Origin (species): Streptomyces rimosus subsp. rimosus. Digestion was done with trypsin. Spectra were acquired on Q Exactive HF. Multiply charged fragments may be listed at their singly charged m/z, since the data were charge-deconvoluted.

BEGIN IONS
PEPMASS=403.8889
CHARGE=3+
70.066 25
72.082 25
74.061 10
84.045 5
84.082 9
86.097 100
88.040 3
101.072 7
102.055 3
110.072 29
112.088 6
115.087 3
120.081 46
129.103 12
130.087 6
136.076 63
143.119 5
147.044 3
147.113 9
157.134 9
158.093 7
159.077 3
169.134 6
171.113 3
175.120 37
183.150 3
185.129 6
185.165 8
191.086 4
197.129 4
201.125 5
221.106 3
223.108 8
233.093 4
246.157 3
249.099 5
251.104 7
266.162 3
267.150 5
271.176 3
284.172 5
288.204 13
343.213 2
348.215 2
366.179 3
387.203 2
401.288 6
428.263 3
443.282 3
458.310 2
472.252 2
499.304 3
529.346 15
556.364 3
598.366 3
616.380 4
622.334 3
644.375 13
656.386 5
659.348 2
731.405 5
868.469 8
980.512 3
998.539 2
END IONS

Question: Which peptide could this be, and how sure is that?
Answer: LVEHDGTGLLR (90%)

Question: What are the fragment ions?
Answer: 72.082 [imm. V]; 74.061 [imm. T]; 84.045 [imm. E-H2O]; 86.097 [imm. L/I]; 88.040 [imm. D]; 102.055 [imm. E]; 110.072 [imm. H]; 112.088 [imm. R-NH3]; 143.119 [int(GL-CO)]; 158.093 [y(1)-NH3]; 159.077 [int(GT)]; 171.113 [int(GL)]; 175.120 [y(1)]; 185.165 [a(2)]; 271.176 [y(2)-NH3]; 288.204 [y(2)]; 366.179 [int(VEH)]; 401.288 [y(3)]; 458.310 [y(4)]; 598.366 [y(6)-H2O]; 616.380 [y(6)]; 731.405 [y(7)]; 868.469 [y(8)]

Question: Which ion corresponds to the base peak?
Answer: At m/z 86.097 the ion is imm. L/I, which denotes the immonium ion of leucine or isoleucine.

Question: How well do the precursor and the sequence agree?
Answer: Using the theoretical m/z of 403.8911, one obtains an error of -5.3 ppm.